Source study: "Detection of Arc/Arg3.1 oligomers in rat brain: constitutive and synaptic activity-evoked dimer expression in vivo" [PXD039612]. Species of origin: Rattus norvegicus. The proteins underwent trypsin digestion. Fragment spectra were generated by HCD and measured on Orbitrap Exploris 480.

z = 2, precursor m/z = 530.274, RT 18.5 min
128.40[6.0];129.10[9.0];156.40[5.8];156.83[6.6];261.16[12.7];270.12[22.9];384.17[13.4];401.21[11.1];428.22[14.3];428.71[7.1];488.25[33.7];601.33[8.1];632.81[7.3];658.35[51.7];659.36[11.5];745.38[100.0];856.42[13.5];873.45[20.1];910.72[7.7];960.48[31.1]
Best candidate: VSQSGLSPER - 99%
Modifications: none
Formula: C43H74N14O17
Calculated mass: 1058.5356 Da
Intensity explained: 74%
Backbone bonds with an ion: 7 of 9
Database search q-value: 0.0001
Observed mass: 1058.533 Da
Residues whose order the peaks leave open: P8-R10
Ion assignments:
m/z 401.21: y3
m/z 488.25: y4
m/z 601.33: y5
m/z 658.35: y6
m/z 745.38: y7
m/z 873.45: y8
m/z 960.48: y9
m/z 856.42: y8-NH3
m/z 428.22: y8-H2O++
m/z 428.71: y8-NH3++